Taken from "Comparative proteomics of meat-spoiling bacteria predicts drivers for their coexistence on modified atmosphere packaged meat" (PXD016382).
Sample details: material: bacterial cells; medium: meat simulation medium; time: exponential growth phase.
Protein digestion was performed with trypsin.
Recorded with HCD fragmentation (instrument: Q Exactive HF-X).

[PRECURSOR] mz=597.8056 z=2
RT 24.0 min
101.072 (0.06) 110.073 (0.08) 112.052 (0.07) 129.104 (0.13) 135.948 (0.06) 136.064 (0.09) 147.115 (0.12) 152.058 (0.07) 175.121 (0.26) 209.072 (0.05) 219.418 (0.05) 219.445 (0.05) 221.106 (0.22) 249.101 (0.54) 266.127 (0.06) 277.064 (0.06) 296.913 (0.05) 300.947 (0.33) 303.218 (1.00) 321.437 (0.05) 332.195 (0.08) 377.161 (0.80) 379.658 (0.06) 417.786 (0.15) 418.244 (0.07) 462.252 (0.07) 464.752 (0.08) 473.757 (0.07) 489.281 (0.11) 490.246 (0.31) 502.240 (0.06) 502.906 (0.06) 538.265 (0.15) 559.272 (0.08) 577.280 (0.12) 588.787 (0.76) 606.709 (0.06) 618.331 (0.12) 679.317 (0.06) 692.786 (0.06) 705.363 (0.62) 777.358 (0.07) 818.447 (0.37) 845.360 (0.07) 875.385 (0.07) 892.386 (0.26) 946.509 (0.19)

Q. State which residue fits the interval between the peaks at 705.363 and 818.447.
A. Subtraction gives 113.084, which matches the residue mass of leucine or isoleucine (L/I) (113.084).

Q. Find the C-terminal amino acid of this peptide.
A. Arginine, symbol R.

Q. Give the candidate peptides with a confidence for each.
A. [Gln->pyro-Glu]-QHQLSEADKR [high, 99%]

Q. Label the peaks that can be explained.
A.
101.072,immonium Q
110.073,immonium H
175.121,y1
221.106,a2
249.101,b2
266.127,int(HQ)
303.218,y2
377.161,b3
418.244,y3
462.252,a4
464.752,y8-H2O^2+
473.757,y8^2+
489.281,y4
490.246,b4
559.272,b5-H2O
577.280,b5
618.331,y5
705.363,y6
777.358,b7
818.447,y7
892.386,b8
946.509,y8